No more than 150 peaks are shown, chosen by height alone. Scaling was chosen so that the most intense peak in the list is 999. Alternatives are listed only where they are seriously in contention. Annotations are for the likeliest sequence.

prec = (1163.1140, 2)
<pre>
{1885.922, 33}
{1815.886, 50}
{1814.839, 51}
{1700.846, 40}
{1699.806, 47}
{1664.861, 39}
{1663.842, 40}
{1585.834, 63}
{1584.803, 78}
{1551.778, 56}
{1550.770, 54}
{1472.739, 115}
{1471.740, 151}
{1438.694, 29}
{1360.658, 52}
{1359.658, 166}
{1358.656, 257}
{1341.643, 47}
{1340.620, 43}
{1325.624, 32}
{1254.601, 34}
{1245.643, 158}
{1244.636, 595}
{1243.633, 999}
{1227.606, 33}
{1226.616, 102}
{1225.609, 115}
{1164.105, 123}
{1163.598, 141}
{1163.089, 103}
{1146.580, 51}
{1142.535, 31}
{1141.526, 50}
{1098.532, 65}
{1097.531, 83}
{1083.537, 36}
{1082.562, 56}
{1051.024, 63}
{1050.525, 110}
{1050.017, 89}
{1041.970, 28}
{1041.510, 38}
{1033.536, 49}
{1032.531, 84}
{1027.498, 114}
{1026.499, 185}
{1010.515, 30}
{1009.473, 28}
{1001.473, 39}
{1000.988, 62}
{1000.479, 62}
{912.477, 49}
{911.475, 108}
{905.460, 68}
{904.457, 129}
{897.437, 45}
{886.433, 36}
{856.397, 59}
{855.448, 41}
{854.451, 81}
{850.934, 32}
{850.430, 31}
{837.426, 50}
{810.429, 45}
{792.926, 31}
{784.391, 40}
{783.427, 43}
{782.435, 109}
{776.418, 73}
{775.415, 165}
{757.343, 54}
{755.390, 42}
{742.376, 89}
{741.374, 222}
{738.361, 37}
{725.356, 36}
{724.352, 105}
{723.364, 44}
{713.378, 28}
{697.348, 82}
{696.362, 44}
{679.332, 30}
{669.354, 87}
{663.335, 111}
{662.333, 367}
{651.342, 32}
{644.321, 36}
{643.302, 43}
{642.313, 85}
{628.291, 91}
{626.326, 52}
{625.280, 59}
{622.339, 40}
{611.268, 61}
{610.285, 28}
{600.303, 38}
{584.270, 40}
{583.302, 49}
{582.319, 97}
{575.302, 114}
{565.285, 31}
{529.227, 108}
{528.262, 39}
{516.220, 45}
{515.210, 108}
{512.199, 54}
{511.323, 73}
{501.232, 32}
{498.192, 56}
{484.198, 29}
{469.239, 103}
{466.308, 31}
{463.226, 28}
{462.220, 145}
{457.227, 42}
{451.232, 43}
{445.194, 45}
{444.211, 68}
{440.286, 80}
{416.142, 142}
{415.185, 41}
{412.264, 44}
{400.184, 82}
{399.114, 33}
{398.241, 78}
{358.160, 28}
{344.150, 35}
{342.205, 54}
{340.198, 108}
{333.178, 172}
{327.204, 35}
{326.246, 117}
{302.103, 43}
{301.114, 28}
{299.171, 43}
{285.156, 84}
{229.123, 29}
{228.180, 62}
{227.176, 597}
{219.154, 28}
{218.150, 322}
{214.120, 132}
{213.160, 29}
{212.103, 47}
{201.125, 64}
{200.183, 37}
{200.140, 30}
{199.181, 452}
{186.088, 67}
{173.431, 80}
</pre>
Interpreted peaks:
* 218.150 = y2+ +AK
* 333.178 = y3+ +D
* 462.220 = y4+ +E
* 575.302 = y5+ +L
* 662.333 = y6+ +S
* 775.415 = y7+ +I
* 904.457 = y8+ +E
* 1032.531 = y9+ +K
* 1146.580 = y10+ +N
* 1243.633 = y11+ +P
* 622.339 = y11++
* 1358.656 = y12+ +D
* 1471.740 = y13+ +L
* 792.926 = y14++ +L
* 850.430 = y15++ +D
* 1885.922 = y17+ +AD
* 1000.479 = y18++ +N
* 1050.017 = y19++ +V
* 227.176 = b2+ +II
* 326.246 = b3+ +V
* 440.286 = b4+ +N
* 511.323 = b5+ +A
* 741.374 = b7+ +DD
* 854.451 = b8+ +L
* 1082.562 = b10+ +LD
* 1550.770 = b14+
* 200.140 = y2-H2O+
* 201.125 = y2-NH3+
* 444.211 = y4-H2O+
* 445.194 = y4-NH3+
* 644.321 = y6-H2O+
* 886.433 = y8-H2O+
* 565.285 = y10-NH3++
* 1341.643 = y12-NH3+
* 1041.510 = y19-NH3++
* 723.364 = b7-H2O+
* 724.352 = b7-NH3+
* 837.426 = b8-NH3+
* 199.181 = a2+
* 713.378 = a7+
* 186.088 = int(NA)
* 212.103 = int(PN)
* 213.160 = int(IV)
* 214.120 = int(VN)
* 285.156 = int(VNA)
* 301.114 = int(NAD)
* 340.198 = int(PNK)
* 358.160 = int(LED)
* 400.184 = int(VNAD)
* 416.142 = int(NADD)
* 457.227 = int(DDLL)
* 469.239 = int(PNKE)
* 582.319 = int(PNKEI)
* 669.354 = int(PNKEIS)
* 200.183 = a2+ iso1
* 219.154 = y2+ iso1
* 228.180 = b2+ iso1
* 463.226 = y4+ iso1
* 663.335 = y6+ iso1
* 725.356 = b7-NH3+ iso1
* 742.376 = b7+ iso1
* 776.418 = y7+ iso1
* 850.934 = y15++ iso1
* 855.448 = b8+ iso1
* 905.460 = y8+ iso1
* 1000.988 = y18++ iso1
* 1033.536 = y9+ iso1
* 1050.525 = y19++ iso1
* 1051.024 = y19++ iso2
* 1244.636 = y11+ iso1
* 1245.643 = y11+ iso2
* 1359.658 = y12+ iso1
* 1360.658 = y12+ iso2
* 1472.739 = y13+ iso1
* 1551.778 = b14+ iso1
What it could be:
1. IIVNADDLLDPNKEISLEDAK - 0.99
Mods: none
Intensity explained: 67%
Species: Fusobacterium nucleatum
Observed mass: 2324.213 Da
Residues the ladder does not order: A20-K21

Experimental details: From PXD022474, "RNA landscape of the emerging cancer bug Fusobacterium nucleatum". Taxonomy: Fusobacterium nucleatum subsp. nucleatum ATCC 23726. Recorded for this sample: strain: ATCC 23726. The protease here was trypsin. MS/MS on Orbitrap Fusion, fragmentation by HCD.